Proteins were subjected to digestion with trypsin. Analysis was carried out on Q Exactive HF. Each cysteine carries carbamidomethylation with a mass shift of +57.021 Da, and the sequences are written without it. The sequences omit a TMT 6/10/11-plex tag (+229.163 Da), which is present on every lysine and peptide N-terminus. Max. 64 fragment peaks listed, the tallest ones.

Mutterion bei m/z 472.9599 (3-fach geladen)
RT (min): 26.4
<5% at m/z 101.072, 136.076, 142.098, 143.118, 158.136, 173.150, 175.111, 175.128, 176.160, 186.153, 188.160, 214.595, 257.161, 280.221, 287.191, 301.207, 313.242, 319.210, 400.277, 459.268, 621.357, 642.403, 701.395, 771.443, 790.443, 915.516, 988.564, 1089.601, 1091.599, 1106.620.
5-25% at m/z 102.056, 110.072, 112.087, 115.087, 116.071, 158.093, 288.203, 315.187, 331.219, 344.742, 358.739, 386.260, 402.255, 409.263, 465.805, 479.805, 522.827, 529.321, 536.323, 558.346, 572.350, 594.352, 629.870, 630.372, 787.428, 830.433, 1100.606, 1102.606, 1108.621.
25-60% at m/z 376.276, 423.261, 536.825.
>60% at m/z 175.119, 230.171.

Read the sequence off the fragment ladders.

The precursor is at m/z 472.9599, its charge is 3+, and its neutral mass is 1415.858 Da.

y ladder from the C-terminus, baseline water + proton = 19.018:
y1 175.119: +156.101 = R
y 459.268: +284.149 = a gap that could be Q + R
y 572.350: +113.082 = L/I
y 701.395: +129.045 = E
y 830.433: +129.038 = E
Last y ion to whole peptide (MH+): 586.43 = K(+229.16) with the terminal +229.16

Putting the steps together: KEEL<284.149>R. This is not a full sequence. I and L are not distinguished.

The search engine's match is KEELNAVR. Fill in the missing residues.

The gap of 284.149 is NAV, calculated 284.148.
Total: 1415.850 Da calculated, 1415.858 Da from the precursor.

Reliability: near certain
Fragment ions: 102.056 Imm-E | 112.087 Imm-R-NH3 | 158.093 y1-NH3 | 175.119 y1 | 230.171 tag ion | 257.161 y2-NH3 | 358.739 b2++ | 423.261 b3++ | 459.268 y4 | 479.805 b4++ | 536.825 b5++ | 572.350 y5 | 701.395 y6 | 830.433 y7